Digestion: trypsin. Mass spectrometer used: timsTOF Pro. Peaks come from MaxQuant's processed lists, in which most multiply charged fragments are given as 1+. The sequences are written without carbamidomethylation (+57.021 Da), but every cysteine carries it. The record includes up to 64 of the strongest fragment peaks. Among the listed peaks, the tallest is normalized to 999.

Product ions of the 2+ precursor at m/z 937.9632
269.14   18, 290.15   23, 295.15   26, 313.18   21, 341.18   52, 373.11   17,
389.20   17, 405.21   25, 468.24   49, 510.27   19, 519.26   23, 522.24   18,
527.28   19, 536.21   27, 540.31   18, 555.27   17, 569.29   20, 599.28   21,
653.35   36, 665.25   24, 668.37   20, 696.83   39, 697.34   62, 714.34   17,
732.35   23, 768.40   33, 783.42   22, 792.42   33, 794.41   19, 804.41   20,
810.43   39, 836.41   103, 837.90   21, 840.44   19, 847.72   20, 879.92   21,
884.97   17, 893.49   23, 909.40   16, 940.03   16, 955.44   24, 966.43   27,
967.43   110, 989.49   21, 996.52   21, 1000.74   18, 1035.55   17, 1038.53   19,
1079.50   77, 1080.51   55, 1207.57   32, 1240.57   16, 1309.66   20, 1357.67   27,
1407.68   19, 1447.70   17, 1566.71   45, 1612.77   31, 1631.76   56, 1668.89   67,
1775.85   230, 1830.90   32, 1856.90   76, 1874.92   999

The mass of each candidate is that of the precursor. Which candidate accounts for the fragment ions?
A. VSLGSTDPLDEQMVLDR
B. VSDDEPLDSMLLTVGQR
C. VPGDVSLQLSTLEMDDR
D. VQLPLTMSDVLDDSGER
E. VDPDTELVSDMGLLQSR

VPGDVSLQLSTLEMDDR, labeled C. b and y ion matches: 2 for A, 1 for B, 12 for C, 1 for D and 1 for E.

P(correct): 99%
Marked peaks: 290.15 -> y2; 468.24 -> b5; 527.28 -> a6; 536.21 -> y4; 555.27 -> b6; 665.25 -> y5; 668.37 -> b7; 879.92 -> y16-NH3++; 966.43 -> y8; 996.52 -> b10; 1079.50 -> y9; 1207.57 -> y10; 1407.68 -> y12; 1775.85 -> y16; 1874.92 -> p